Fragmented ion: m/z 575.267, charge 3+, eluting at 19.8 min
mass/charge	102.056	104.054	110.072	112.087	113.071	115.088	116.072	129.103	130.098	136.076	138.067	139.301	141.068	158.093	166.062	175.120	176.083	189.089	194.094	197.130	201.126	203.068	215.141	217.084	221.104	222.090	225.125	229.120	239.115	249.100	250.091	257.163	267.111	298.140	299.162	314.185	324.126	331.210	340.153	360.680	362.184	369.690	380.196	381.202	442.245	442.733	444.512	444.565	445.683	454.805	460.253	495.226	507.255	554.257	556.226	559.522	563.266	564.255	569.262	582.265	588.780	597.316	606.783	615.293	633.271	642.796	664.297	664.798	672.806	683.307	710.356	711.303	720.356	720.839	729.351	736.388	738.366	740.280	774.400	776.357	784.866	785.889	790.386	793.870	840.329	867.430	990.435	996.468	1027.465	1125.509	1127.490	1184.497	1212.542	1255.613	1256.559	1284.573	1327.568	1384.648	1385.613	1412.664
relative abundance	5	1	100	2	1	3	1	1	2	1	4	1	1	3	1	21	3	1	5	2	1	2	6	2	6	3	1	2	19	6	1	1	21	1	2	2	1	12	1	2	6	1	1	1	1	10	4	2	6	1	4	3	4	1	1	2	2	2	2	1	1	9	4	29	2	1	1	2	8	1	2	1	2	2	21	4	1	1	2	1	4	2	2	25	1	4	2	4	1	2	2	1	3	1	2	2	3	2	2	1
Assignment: HELDSEEMRHEGVR - 99%
Theoretical neutral mass: 1722.7744 Da
Cleavages seen: 10 of 13
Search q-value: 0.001
Organism: Haloferax volcanii
Residues the ladder does not order: S5-E6, M8-R9, G12-V13
Peak identities:
- E immonium, 102.056
- M immonium, 104.054
- H immonium, 110.072
- R-17 immonium, 112.087
- y1-17, 158.093
- y1, 175.120
- int. SE-28, 189.089
- int. LD-28, 201.126
- int. DS, 203.068
- int. SE, 217.084
- int. LD, 229.120
- a2, 239.115
- b2-18, 249.100
- y2-17, 257.163
- b2, 267.111
- y5^2, 299.162
- y3-17, 314.185
- y3, 331.210
- b3-18, 362.184
- b3, 380.196
- y4-18, 442.245
- y7^2, 442.733
- y4, 460.253
- b4, 495.226
- y8^2, 507.255
- int. EMRH, 554.257
- y9-17^2, 563.266
- b9^2, 564.255
- precursor-18^3, 569.262
- y5, 597.316
- y10-17^2, 606.783
- y10^2, 615.293
- y11-17^2, 664.297
- y11-17^2 isotope, 664.798
- y11^2, 672.806
- a6, 683.307
- b6, 711.303
- y12-17^2, 720.839
- y12^2, 729.351
- y6-17, 736.388
- y13-18^2, 784.866
- y13^2, 793.870
- y7-17, 867.430
- y8-17, 996.468
- y9-17, 1125.509
- b9, 1127.490
- y10-17, 1212.542
- y11-17, 1327.568

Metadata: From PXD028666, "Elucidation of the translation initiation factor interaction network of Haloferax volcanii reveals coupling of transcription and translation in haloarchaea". The biological material was derived from Haloferax volcanii. Conditions of this sample: material: cytoplasmic extract, nickel affinity eluate; extract: His6-tag co-affinity isolation, tryptic digest. The digest was prepared with trypsin. Mass spectrometer: LTQ Orbitrap Velos. Fragmentation method: HCD.